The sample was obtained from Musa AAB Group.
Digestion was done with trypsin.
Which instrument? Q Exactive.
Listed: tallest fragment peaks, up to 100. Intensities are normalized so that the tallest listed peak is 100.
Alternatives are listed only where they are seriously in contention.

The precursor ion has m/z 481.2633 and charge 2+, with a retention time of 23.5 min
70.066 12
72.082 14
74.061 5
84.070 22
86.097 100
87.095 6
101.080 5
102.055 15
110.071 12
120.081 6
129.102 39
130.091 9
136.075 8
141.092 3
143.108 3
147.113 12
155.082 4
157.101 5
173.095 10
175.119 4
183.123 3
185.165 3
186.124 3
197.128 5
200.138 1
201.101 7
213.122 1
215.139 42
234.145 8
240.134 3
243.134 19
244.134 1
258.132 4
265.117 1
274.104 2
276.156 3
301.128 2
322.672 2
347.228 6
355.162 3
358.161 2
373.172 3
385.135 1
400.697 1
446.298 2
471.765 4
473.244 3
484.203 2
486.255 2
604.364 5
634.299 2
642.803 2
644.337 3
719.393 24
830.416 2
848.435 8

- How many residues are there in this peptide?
  The peptide is 9 residues long.

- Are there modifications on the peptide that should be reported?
  No modifications to list.

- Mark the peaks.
  V immonium	72.082
T immonium	74.061
L/I immonium	86.097
E immonium	102.055
y1-H2O	129.102
y1	147.113
a2	215.139
y2	234.145
b2	243.134
b2 M+1	244.134
DGT internal	274.104
y3	347.228
b3	358.161
DGTV internal	373.172
y4	446.298
y6	604.364
y7	719.393
y8	848.435

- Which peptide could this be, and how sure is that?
  LEDGTVISK
Assignment confidence: confident, 98%
Runners-up: nothing close

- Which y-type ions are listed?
  y1, y2, y3, y4, y6, y7 and y8.